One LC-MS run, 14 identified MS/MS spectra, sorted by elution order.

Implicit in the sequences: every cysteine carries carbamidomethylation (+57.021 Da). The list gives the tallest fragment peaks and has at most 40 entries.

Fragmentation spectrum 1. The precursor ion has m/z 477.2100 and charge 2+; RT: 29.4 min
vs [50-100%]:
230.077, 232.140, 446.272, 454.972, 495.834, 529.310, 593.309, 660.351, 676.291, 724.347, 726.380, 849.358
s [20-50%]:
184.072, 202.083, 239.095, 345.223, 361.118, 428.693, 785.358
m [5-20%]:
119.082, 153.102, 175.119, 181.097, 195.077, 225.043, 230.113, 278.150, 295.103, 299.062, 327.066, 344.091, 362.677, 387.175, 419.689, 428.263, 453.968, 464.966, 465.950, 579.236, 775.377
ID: NDMM[+15.9949]TLGR
Estimated probability: 90%
PTMs: oxidation on M4
Formula: C36H64N12O14S2
Precursor mass error: -5.4 ppm
Bonds covered: 6 of 7
Protein: Rho guanine nucleotide exchange factor 25 (ARHGEF25, Q86VW2)
Order taken from the database: N1-D2
Fragment matches: 175.119: y1, 202.083: a2, 230.077: b2, 232.140: y2, 344.091: b3-NH3, 345.223: y3, 361.118: b3, 362.677: y6^2, 428.263: y4-H2O, 446.272: y4, 529.310: y5-CH4SO, 593.309: y5, 660.351: y6-CH4SO, 724.347: y6, 775.377: y7-CH4SO

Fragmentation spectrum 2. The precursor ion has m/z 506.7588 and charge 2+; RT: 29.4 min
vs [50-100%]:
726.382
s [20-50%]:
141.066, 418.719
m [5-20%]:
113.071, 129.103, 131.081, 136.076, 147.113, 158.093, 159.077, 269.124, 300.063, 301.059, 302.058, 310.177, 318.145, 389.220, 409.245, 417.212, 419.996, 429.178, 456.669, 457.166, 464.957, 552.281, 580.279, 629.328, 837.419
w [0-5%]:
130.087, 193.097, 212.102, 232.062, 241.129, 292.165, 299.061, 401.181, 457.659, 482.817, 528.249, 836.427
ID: GTQPGYVYK
Estimated probability: 99%
PTMs: none
Formula: C47H69N11O14
Precursor mass error: +0.5 ppm
Bonds covered: 6 of 8
Protein: Rho guanine nucleotide exchange factor 25 (ARHGEF25, Q86VW2)
Order taken from the database: G1-T2, G5-Y6
Fragment matches: 129.103: y1-H2O, 130.087: y1-NH3, 131.081: a2, 136.076: imm Y, 141.066: b2-H2O, 147.113: y1, 159.077: b2, 269.124: b3-H2O, 292.165: y2-H2O, 310.177: y2, 318.145: int. PGY, 409.245: y3, 417.212: int. PGYV, 580.279: int. PGYVY, 629.328: y5, 726.382: y6, 837.419: y7-NH3

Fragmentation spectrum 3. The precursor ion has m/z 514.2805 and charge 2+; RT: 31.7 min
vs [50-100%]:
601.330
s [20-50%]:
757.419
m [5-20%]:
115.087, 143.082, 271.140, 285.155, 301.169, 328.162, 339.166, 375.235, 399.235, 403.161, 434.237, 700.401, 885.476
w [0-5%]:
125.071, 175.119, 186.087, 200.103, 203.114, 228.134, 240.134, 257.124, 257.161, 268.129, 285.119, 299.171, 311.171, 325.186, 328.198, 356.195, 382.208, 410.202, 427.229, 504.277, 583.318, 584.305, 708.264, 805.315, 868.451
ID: AAQGVPESLR
Estimated probability: 99%
PTMs: none
Formula: C43H74N14O15
Precursor mass error: +0.6 ppm
Bonds covered: 7 of 9
Protein: Rho guanine nucleotide exchange factor 25 (ARHGEF25, Q86VW2)
Order taken from the database: S8-L9
Fragment matches: 115.087: a2, 125.071: b2-H2O, 143.082: b2, 175.119: y1, 186.087: int. QG, 200.103: int. AQ, 257.124: int. AQG, 271.140: b3, 285.155: int. QGV, 301.169: y5^2, 328.162: b4, 356.195: int. AQGV, 375.235: y3, 382.208: int. QGVP, 399.235: a5, 410.202: b5-NH3, 427.229: b5, 434.237: y8-H2O^2, 504.277: y4, 583.318: y5-H2O, 584.305: y5-NH3, 601.330: y5, 700.401: y6, 757.419: y7, 868.451: y8-NH3, 885.476: y8

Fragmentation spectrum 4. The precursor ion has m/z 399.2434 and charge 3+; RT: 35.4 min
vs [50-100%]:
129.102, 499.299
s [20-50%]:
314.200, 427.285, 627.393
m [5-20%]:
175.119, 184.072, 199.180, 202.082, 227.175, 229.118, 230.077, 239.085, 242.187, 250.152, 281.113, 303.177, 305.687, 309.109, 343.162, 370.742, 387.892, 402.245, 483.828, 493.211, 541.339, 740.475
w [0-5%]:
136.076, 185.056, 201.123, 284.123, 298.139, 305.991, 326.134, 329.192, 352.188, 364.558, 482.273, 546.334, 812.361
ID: NDLLIKPVQR
Estimated probability: 99%
PTMs: none
Formula: C53H94N16O15
Precursor mass error: -0.1 ppm
Bonds covered: 9 of 9
Protein: Rho guanine nucleotide exchange factor 25 (ARHGEF25, Q86VW2)
Order taken from the database: none
Fragment matches: 175.119: y1, 199.180: int. LL-CO, 201.123: int. DL-CO, 202.082: a2, 227.175: int. LL, 229.118: int. DL, 230.077: b2, 242.187: int. IK, 250.152: y4^2, 303.177: y2, 305.687: y5-NH3^2, 314.200: y5^2, 326.134: b3-NH3, 343.162: b3, 370.742: y6^2, 402.245: y3, 427.285: y7^2, 482.273: y4-NH3, 483.828: y8^2, 499.299: y4, 541.339: y9^2, 627.393: y5, 740.475: y6

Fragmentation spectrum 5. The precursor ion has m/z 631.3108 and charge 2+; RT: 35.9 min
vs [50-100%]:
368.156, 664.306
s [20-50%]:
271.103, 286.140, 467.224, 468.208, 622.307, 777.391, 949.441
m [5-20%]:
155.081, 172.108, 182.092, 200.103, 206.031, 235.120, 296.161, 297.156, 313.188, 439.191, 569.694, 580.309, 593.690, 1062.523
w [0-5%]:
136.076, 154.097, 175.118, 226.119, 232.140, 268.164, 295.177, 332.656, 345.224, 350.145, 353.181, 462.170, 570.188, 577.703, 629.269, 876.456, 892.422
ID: QALGDIPQAPHD
Estimated probability: 99%
PTMs: none
Formula: C54H84N16O19
Precursor mass error: -2.2 ppm
Bonds covered: 8 of 11
Protein: Rho guanine nucleotide exchange factor 25 (ARHGEF25, Q86VW2)
Order taken from the database: Q1-A2, P7-Q8, H11-D12
Fragment matches: 172.108: a2, 182.092: b2-H2O, 200.103: b2, 226.119: int. PQ, 235.120: int. PH, 271.103: y2, 286.140: int. LGD, 295.177: b3-H2O, 296.161: b3-NH3, 297.156: int. PQA, 313.188: b3, 332.656: y6^2, 350.145: y3-H2O, 353.181: b4-NH3, 368.156: y3, 439.191: y4, 467.224: b5-H2O, 468.208: b5-NH3, 580.309: b6-H2O, 622.307: parent-H2O^2, 664.306: y6, 777.391: y7, 876.456: b9-H2O, 892.422: y8, 949.441: y9, 1062.523: y10

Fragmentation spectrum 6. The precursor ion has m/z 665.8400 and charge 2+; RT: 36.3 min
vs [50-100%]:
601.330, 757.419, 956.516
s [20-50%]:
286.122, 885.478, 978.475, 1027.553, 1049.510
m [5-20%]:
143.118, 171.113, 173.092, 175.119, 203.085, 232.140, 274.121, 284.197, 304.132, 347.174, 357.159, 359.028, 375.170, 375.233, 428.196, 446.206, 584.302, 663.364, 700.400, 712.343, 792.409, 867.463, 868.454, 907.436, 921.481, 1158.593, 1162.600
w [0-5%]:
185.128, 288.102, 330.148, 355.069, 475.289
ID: ATMAAQGVPESLR
Estimated probability: 99%
PTMs: none
Formula: C55H95N17O19S
Precursor mass error: -4.2 ppm
Bonds covered: 9 of 12
Protein: Rho guanine nucleotide exchange factor 25 (ARHGEF25, Q86VW2)
Order taken from the database: A1-T2, P9-E10, S11-L12
Fragment matches: 173.092: b2, 175.119: y1, 203.085: int. MA, 274.121: int. MAA, 286.122: b3-H2O, 304.132: b3, 347.174: a4, 357.159: b4-H2O, 375.170: b4, 375.233: y3, 428.196: b5-H2O, 446.206: b5, 584.302: y5-NH3, 601.330: y5, 700.400: y6, 712.343: b8-H2O, 757.419: y7, 867.463: y8-H2O, 868.454: y8-NH3, 885.478: y8, 956.516: y9, 1027.553: y10, 1158.593: y11

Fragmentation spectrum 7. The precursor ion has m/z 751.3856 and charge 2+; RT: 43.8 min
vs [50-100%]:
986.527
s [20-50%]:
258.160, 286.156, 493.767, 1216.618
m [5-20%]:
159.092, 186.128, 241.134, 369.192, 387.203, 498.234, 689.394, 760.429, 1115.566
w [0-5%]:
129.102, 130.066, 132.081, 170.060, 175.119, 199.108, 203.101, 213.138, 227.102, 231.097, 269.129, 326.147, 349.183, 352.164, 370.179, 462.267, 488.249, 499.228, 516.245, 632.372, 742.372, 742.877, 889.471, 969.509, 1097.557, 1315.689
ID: WVTEPEAGGLLSSR
Estimated probability: 99%
PTMs: none
Formula: C66H104N18O22
Precursor mass error: -0.4 ppm
Bonds covered: 11 of 13
Protein: Rho guanine nucleotide exchange factor 25 (ARHGEF25, Q86VW2)
Order taken from the database: G9-L10
Fragment matches: 159.092: imm W, 175.119: y1, 199.108: int. EP-CO, 203.101: int. TE-CO, 227.102: int. EP, 231.097: int. TE, 258.160: a2, 286.156: b2, 349.183: y3, 369.192: b3-H2O, 387.203: b3, 462.267: y4, 488.249: a4, 493.767: y10^2, 498.234: b4-H2O, 516.245: b4, 632.372: y6, 689.394: y7, 742.877: parent-NH3^2, 760.429: y8, 889.471: y9, 969.509: y10-NH3, 986.527: y10, 1097.557: y11-H2O, 1115.566: y11, 1216.618: y12, 1315.689: y13

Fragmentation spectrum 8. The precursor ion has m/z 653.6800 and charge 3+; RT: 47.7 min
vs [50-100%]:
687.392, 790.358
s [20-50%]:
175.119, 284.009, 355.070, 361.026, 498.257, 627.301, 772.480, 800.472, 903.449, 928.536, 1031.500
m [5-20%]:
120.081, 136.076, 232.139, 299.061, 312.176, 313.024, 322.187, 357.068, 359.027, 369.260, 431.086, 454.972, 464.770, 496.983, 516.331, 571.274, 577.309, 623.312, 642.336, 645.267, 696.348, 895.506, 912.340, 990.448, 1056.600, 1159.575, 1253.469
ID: RIVFGNIQQIYEWHR
Estimated probability: 90%
PTMs: none
Formula: C91H135N27O22
Precursor mass error: -4.8 ppm
Bonds covered: 11 of 14
Protein: Rho guanine nucleotide exchange factor 25 (ARHGEF25, Q86VW2)
Order taken from the database: R1-V3, G5-N6
Fragment matches: 120.081: imm F, 136.076: imm Y, 175.119: y1, 312.176: y2, 369.260: b3, 464.770: b8^2, 498.257: y3, 516.331: b4, 571.274: y8-H2O^2, 627.301: y4, 687.392: b6, 772.480: a7, 790.358: y5, 800.472: b7, 903.449: y6, 928.536: b8, 1031.500: y7, 1056.600: b9, 1159.575: y8

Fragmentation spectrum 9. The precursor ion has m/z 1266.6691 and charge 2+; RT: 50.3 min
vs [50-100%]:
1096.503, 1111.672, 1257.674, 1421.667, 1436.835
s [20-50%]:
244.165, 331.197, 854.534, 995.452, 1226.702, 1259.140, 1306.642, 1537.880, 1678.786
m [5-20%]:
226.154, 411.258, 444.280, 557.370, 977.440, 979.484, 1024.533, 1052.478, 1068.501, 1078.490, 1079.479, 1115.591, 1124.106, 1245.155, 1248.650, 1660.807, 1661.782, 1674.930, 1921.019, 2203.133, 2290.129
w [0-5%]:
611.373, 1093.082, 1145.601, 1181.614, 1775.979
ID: LGDQAQGSTHTPIN[+0.9840]GSLPSLLLSPK
Estimated probability: 99%
PTMs: deamidation on N14
Formula: C110H182N30O38
Precursor mass error: +0.2 ppm
Bonds covered: 13 of 24
Protein: Rho guanine nucleotide exchange factor 25 (ARHGEF25, Q86VW2)
Order taken from the database: L1-G2, Q4-S8, P12-I13, G15-L17, P18-L20, P24-K25
Fragment matches: 226.154: y2-H2O, 244.165: y2, 331.197: y3, 411.258: int. LPSL, 444.280: y4, 557.370: y5, 611.373: int. PSLLLS, 854.534: y8, 977.440: b10-H2O, 979.484: b20-H2O^2, 995.452: b10, 1068.501: a11, 1078.490: b11-H2O, 1079.479: b11-NH3, 1096.503: b11, 1111.672: y11, 1115.591: y22-NH3^2, 1124.106: y22^2, 1181.614: y23^2, 1226.702: y12, 1257.674: parent-H2O^2, 1306.642: b13, 1421.667: b14, 1436.835: y14, 1537.880: y15, 1660.807: b17-H2O, 1661.782: b17-NH3, 1674.930: y16, 1678.786: b17, 1775.979: y17

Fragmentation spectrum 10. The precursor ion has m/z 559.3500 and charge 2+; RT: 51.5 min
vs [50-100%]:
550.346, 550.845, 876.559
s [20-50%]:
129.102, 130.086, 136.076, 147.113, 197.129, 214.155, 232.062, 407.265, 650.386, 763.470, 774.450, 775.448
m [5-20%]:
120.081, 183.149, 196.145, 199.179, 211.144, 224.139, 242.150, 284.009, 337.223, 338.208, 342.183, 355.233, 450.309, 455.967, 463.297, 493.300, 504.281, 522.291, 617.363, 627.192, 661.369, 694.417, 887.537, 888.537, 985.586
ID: QLLLKDFLK
Estimated probability: 90%
PTMs: none
Formula: C54H92N12O13
Precursor mass error: -4.7 ppm
Bonds covered: 6 of 8
Order taken from the database: Q1-L2, F7-L8
Fragment matches: 120.081: imm F, 129.102: y1-H2O, 130.086: y1-NH3, 147.113: y1, 214.155: a2, 224.139: b2-H2O, 242.150: b2, 337.223: b3-H2O, 338.208: b3-NH3, 355.233: b3, 407.265: y3, 450.309: b4-H2O, 504.281: y4-H2O, 522.291: y4, 550.346: parent-H2O^2, 650.386: y5, 694.417: b6-NH3, 763.470: y6, 876.559: y7

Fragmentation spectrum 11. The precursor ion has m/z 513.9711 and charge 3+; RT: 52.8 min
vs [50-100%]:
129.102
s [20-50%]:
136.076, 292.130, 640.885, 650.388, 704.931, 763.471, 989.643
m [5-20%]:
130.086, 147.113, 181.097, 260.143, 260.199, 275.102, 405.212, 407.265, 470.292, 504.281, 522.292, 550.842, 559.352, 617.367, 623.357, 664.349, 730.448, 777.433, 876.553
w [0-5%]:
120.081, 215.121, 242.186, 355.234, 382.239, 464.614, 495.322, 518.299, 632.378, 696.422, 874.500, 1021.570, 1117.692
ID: MKYQLLLKDFLK
Estimated probability: 99%
PTMs: none
Formula: C74H122N16O17S
Precursor mass error: +1.3 ppm
Bonds covered: 11 of 11
Order taken from the database: none
Fragment matches: 120.081: imm F, 129.102: y1-H2O, 130.086: y1-NH3, 136.076: imm Y, 147.113: y1, 242.186: y2-H2O, 260.143: b2, 260.199: y2, 292.130: int. YQ, 355.234: int. QLL, 382.239: y6^2, 405.212: int. YQL, 407.265: y3, 470.292: y11^3, 495.322: y8^2, 504.281: y4-H2O, 518.299: int. YQLL, 522.292: y4, 550.842: y9-NH3^2, 559.352: y9^2, 632.378: y5-H2O, 640.885: y10^2, 650.388: y5, 664.349: b5, 696.422: y11-NH3^2, 704.931: y11^2, 763.471: y6, 777.433: b6, 876.553: y7, 989.643: y8, 1117.692: y9

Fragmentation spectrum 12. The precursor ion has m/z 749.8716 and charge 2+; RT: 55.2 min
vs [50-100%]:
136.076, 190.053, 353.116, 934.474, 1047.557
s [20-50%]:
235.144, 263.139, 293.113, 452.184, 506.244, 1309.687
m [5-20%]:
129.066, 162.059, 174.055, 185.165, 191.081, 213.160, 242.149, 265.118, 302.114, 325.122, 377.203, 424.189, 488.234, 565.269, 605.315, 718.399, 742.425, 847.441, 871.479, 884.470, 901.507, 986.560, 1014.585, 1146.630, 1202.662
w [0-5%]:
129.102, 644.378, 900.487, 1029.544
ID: [+42.0106]-M[+15.9949]YVLSELVETEK
Estimated probability: 99%
PTMs: acetylation on the N-terminus and oxidation on M1
Formula: C66H107N13O24S
Precursor mass error: +0.9 ppm
Bonds covered: 9 of 11
Protein: Rho guanine nucleotide exchange factor 25 (ARHGEF25, Q86VW2)
Order taken from the database: T10-K12
Fragment matches: 129.102: y1-H2O, 136.076: imm Y, 162.059: a1, 185.165: int. VL-CO, 190.053: b1, 213.160: int. VL, 235.144: int. YV-CO, 263.139: int. YV, 325.122: a2, 353.116: b2, 377.203: y3, 424.189: a3, 452.184: b3, 488.234: y4-H2O, 506.244: y4, 565.269: b4, 605.315: y5, 718.399: y6, 847.441: y7, 934.474: y8, 1029.544: y9-H2O, 1047.557: y9, 1146.630: y10, 1309.687: y11

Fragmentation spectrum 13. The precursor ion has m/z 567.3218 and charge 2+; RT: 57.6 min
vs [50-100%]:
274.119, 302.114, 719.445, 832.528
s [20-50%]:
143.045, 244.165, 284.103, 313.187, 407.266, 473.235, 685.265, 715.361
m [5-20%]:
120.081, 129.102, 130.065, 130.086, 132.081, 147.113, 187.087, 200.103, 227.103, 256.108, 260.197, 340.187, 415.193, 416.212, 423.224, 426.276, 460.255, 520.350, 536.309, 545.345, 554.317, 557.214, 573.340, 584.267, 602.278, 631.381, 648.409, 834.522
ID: DWLAQLFIK
Estimated probability: 99%
PTMs: none
Formula: C56H84N12O13
Precursor mass error: +0.9 ppm
Bonds covered: 7 of 8
Protein: Rho guanine nucleotide exchange factor 25 (ARHGEF25, Q86VW2)
Order taken from the database: D1-W2
Fragment matches: 120.081: imm F, 129.102: y1-H2O, 130.086: y1-NH3, 147.113: y1, 200.103: int. AQ, 260.197: y2, 274.119: a2, 284.103: b2-H2O, 302.114: b2, 313.187: int. LAQ, 407.266: y3, 415.193: b3, 460.255: int. AQLF, 520.350: y4, 631.381: y5-NH3, 648.409: y5, 719.445: y6, 832.528: y7
Likely interfering peptide: PELTLLTTLLEGPGDK (3+, m/z 566.32): 227.103: b2, 340.187: b3, 416.212: y4, 473.235: y5, 554.317: b5, 602.278: y6, 715.361: y7

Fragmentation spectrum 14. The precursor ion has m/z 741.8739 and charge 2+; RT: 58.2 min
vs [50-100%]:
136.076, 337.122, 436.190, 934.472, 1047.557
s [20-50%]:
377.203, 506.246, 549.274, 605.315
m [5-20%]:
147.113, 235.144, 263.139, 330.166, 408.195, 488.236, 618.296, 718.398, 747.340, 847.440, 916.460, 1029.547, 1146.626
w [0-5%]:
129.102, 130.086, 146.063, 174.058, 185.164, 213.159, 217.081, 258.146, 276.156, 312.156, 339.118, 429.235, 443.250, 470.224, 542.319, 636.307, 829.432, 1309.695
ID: [+42.0106]-MYVLSELVETEK
Estimated probability: 99%
PTMs: acetylation on the N-terminus
Formula: C66H107N13O23S
Precursor mass error: +0.6 ppm
Bonds covered: 11 of 11
Protein: Rho guanine nucleotide exchange factor 25 (ARHGEF25, Q86VW2)
Order taken from the database: none
Fragment matches: 129.102: y1-H2O, 130.086: y1-NH3, 136.076: imm Y, 146.063: a1, 147.113: y1, 174.058: b1, 185.164: int. VL-CO, 213.159: int. VL, 217.081: int. SE, 235.144: int. YV-CO, 258.146: y2-H2O, 263.139: int. YV, 276.156: y2, 312.156: int. LSE-H2O, 330.166: int. LSE, 337.122: b2, 377.203: y3, 408.195: a3, 429.235: int. VLSE, 436.190: b3, 443.250: int. LSEL, 488.236: y4-H2O, 506.246: y4, 549.274: b4, 605.315: y5, 618.296: b5-H2O, 636.307: b5, 718.398: y6, 747.340: b6-H2O, 829.432: y7-H2O, 847.440: y7, 916.460: y8-H2O, 934.472: y8, 1029.547: y9-H2O, 1047.557: y9, 1146.626: y10, 1309.695: y11

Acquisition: Organism(s): Homo sapiens. Ions fragmented via HCD.